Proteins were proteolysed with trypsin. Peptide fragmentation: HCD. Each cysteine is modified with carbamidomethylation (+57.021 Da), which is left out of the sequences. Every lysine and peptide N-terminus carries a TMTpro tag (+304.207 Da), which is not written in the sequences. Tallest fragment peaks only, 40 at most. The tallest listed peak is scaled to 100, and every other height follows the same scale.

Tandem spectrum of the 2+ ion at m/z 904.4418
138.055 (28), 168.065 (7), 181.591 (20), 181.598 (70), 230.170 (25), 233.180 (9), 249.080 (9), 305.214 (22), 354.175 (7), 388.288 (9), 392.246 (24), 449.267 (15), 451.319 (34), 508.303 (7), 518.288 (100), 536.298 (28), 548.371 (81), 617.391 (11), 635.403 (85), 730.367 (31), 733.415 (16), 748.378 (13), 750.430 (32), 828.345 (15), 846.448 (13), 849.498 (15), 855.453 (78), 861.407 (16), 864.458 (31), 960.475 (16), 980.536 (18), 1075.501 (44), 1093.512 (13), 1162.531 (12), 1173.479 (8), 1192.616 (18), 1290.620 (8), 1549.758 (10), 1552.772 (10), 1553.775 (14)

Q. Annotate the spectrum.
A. 518.288 b3-H3PO4, 635.403 y3, 548.371 y2, 855.453 precursor-H3PO4++, 1075.501 b8-H3PO4, 451.319 y1, 750.430 y4, 730.367 b5-H3PO4, 392.246 b1, 305.214 whole tag, 1192.616 y8, 980.536 y6, 861.407 b6-H3PO4, 960.475 b7-H3PO4, 849.498 y5, 828.345 b5, 449.267 b2, 1162.531 b9-H3PO4, 617.391 y3-H2O, 1173.479 b8

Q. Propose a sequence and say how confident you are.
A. SGS[+79.9663]PDMVDSPK, 99%

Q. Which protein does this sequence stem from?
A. Unconventional myosin-XVIIIa (Myo18a, A0A4Y5WWJ7), residues 209 to 219.